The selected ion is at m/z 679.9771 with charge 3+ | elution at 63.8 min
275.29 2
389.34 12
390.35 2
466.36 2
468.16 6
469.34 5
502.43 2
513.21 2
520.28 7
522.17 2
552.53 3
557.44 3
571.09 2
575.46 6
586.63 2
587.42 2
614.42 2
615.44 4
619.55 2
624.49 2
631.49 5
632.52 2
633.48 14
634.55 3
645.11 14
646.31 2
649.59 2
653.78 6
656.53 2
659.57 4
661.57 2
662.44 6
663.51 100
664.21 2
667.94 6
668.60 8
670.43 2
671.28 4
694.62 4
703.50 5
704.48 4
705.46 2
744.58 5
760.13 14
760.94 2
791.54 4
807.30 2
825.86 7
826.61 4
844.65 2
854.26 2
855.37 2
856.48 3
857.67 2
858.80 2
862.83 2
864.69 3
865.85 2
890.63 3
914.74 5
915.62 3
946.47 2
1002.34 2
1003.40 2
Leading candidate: YFDSFGD(cam)LSSASAIMGNAK
Probability: 0.15
Not ruled out: (cam)-YFDSFGDLSSASAIMGNAK (0.10); YFD(cam)SFGDLSSASAIMGNAK (0.10); something else (0.65)
Same sequence; the site is what is uncertain.
Precursor neutral mass: 2036.909 Da
Explained peaks (best match):
| m/z | ion |
|---|---|
| 389.34 | y4 |
| 390.35 | y4 M+1 |
| 520.28 | y5 |
| 575.46 | y12++ |
| 633.48 | y6 |
| 634.55 | y6 M+1 |
| 661.57 | y13++ |
| 667.94 | b12++ |
| 703.50 | b13++ |
| 760.13 | b14++ |
| 791.54 | y8 |
| 864.69 | y17++ |
| 946.47 | b18++ |

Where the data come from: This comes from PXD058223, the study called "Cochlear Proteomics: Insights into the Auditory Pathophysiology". The sample is from Mus musculus. Sample conditions: strain: BALB/c; material: cochlea. Digestion enzyme: trypsin. Instrument used: LTQ Orbitrap Velos. Fragmentation used: CID. The fragment scans are low resolution (about ±0.5 m/z).